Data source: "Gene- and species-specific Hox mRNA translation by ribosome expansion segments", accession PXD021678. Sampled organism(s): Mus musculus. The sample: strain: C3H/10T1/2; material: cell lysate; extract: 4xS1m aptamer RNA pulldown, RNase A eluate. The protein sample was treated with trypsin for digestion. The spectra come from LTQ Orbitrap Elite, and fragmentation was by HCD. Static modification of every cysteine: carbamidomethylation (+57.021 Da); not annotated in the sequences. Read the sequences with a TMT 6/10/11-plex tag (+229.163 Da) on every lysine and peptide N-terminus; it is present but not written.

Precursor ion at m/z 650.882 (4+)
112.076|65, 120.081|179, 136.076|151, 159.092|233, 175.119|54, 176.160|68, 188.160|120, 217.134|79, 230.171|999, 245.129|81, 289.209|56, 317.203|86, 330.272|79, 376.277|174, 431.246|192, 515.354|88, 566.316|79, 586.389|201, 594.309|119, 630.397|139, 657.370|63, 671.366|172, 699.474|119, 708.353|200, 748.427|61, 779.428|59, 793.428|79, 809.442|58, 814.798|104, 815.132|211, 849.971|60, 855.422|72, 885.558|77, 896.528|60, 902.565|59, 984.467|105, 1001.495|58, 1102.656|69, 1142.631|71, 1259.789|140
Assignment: SNYNFEKPFLWLARK [0.99]
Modified residues: only the fixed ones; Chemical formula: C116[13C]12H193N26[15N]3O28; Theoretical neutral mass: 2599.4883 Da; Matched intensity: 75%; Backbone bonds with an ion: 10 of 14; Species: Mus musculus; Residues whose order the peaks leave open: P8-F9, W11-R14
Peaks accounted for:
* 120.08 = imm. F
* 136.08 = imm. Y
* 159.09 = imm. W
* 217.13 = int. PF-28
* 230.17 = intact tag
* 245.13 = int. PF
* 289.21 = a1
* 317.20 = b1
* 376.28 = y1
* 431.25 = b2
* 515.35 = y2-17
* 566.32 = a3
* 586.39 = y3-17
* 594.31 = b3
* 630.40 = y8^2
* 671.37 = b7^2
* 699.47 = y4-17
* 708.35 = b4
* 793.43 = b9^2
* 849.97 = b10^2
* 855.42 = b5
* 885.56 = y5-17
* 984.47 = b6
* 1259.79 = y8